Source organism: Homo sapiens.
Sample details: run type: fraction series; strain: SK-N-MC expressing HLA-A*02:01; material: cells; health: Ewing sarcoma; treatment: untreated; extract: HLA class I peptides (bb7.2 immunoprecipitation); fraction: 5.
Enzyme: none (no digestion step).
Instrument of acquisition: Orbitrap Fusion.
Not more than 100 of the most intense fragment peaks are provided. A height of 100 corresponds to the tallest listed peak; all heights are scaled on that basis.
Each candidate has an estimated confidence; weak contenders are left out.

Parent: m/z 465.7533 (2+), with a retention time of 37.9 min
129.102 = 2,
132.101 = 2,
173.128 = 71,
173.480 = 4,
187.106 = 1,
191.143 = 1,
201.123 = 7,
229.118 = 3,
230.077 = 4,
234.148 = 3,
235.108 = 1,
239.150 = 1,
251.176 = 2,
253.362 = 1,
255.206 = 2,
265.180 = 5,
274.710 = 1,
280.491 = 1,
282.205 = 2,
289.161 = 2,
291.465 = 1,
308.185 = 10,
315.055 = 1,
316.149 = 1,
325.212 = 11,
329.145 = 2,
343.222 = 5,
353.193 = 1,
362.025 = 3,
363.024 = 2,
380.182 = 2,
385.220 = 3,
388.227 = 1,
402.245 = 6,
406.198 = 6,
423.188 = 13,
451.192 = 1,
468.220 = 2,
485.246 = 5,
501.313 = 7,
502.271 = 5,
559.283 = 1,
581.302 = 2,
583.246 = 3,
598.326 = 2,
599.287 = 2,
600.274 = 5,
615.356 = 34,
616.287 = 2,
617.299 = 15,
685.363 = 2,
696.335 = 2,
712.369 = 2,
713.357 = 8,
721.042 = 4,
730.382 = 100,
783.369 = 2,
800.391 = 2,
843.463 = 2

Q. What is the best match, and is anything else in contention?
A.
* SLDNVRNL | 0.99

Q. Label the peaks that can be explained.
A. 132.10 y1 | 173.13 a2 | 201.12 b2 | 229.12 y2-NH3 | 230.08 int(DN) | 308.19 y5++ | 316.15 b3 | 329.15 int(DNV) | 385.22 y3-NH3 | 402.25 y3 | 485.25 int(DNVR) | 501.31 y4 | 598.33 y5-NH3 | 615.36 y5 | 685.36 b6 | 712.37 y6-H2O | 713.36 y6-NH3 | 730.38 y6 | 843.46 y7

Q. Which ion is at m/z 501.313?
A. m/z 501.313: y4, the last 4 residues (VRNL), charge 1+.